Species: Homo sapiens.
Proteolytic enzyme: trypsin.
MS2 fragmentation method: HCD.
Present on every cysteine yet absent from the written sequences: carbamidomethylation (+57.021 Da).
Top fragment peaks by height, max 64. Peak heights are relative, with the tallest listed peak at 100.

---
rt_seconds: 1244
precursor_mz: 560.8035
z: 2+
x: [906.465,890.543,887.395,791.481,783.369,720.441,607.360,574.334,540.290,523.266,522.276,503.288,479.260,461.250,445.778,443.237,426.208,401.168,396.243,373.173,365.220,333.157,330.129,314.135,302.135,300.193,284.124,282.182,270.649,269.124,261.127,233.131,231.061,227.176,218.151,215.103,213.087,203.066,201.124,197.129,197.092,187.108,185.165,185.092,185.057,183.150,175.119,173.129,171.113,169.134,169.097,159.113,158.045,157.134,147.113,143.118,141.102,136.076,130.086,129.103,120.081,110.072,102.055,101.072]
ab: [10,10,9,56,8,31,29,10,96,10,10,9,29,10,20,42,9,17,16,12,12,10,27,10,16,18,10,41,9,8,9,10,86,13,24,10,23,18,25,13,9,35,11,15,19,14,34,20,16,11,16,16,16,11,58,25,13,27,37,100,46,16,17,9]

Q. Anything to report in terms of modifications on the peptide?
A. No.

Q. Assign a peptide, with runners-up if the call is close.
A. DDVALKNFAK
ID confidence: near certain

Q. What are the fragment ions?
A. {"120.08": "imm. F", "129.10": "y1-18", "130.09": "y1-17", "147.11": "y1", "201.12": "y2-17", "203.07": "a2", "218.15": "y2", "231.06": "b2", "302.14": "a3", "330.13": "b3", "333.16": "int. NFA", "365.22": "y3", "373.17": "a4", "396.24": "y7^2+", "401.17": "b4", "445.78": "y8^2+", "461.25": "y4-18", "479.26": "y4", "503.29": "y9^2+", "607.36": "y5", "720.44": "y6", "791.48": "y7", "890.54": "y8"}

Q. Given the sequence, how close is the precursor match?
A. The calculated m/z is 560.8035, so the error is 0.0 ppm.